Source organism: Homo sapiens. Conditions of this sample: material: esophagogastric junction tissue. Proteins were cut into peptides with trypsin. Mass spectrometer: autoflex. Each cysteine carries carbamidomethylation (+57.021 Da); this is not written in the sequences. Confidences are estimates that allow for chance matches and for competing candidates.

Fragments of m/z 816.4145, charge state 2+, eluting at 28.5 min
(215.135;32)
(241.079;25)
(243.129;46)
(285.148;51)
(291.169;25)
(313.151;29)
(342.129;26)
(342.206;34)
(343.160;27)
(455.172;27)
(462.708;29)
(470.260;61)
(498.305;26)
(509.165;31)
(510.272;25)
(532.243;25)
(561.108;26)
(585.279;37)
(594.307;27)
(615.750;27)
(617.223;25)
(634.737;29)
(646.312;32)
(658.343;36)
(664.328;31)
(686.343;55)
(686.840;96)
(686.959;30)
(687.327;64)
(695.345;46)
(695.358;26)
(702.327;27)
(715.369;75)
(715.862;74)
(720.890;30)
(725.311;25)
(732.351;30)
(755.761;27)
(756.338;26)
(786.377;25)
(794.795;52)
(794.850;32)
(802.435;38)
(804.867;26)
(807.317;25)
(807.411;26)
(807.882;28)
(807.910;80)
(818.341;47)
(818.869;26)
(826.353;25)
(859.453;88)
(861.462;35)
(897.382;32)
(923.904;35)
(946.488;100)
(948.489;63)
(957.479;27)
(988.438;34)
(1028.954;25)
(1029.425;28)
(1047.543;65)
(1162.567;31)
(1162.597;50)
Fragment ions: y8+ (802.435); y9+ (859.453); y10+ (946.488); y11+ (1047.543); y12+ (1162.567); y14++ (695.358); b2+ (243.129); b3+ (342.206); b4+ (470.260); b5+ (585.279); b6+ (686.343); b14++ (715.369); y14-NH3++ (686.840); b7-NH3+ (756.338); a6+ (658.343); p-H2O++ (807.411); p-NH3++ (807.910); internal-VQD (343.160)
Peptide call: IEVQDTSGGTTALRPS
Confidence: 0.99
Mods: none
Mass error: -1.1 ppm
Intensity explained: 38%
Bonds covered: 8 of 15
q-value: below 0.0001
Organism: Homo sapiens
Residues the ladder does not order: I1-E2, G9-R14, P15-S16